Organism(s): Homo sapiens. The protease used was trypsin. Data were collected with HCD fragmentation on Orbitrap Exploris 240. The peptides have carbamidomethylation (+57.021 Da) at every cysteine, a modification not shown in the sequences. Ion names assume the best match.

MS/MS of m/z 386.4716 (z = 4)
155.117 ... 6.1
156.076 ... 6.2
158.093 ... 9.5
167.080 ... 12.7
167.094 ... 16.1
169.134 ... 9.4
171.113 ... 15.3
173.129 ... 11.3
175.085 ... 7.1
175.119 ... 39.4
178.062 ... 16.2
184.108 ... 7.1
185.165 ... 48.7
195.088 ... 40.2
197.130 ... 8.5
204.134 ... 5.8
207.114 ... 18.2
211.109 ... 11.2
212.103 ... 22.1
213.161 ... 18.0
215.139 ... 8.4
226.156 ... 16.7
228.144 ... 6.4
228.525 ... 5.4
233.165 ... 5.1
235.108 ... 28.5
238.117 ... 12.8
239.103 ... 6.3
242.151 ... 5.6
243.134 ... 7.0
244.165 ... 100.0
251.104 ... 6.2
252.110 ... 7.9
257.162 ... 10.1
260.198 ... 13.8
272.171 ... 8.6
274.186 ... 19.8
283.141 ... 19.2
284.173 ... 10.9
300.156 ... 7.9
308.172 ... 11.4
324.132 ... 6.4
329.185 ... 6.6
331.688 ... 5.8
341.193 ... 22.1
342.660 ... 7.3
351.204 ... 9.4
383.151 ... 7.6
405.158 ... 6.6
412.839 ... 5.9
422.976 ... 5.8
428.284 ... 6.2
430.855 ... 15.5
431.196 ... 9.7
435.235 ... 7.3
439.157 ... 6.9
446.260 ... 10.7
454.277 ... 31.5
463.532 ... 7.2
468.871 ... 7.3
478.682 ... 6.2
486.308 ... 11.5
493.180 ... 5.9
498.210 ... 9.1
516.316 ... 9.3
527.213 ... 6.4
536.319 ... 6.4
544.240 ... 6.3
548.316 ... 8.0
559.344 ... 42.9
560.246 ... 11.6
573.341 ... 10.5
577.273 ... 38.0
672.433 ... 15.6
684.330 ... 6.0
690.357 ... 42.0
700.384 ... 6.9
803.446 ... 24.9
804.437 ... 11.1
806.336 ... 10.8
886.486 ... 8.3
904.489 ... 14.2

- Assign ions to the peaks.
  y2+ +PK 244.165, y4+ +AI 428.284, b4+ 577.273, b5+ +I 690.357, b6+ +L 803.446, b7+ +T 904.489, y2-H2O+ 226.156, b4-NH3+ 560.246, b7-H2O+ 886.486, internal-PNA 283.141

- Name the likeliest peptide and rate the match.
  QRYEILTPNAIPK, probability 0.99

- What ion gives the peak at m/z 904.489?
  Identity of m/z 904.489: b7+ - the first 7 residues (QRYEILT), charge 1+.

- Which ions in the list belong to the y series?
  y2 and y4.

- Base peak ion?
  m/z 244.165 is assigned as y2+, that is, the last 2 residues (PK), charge 1+.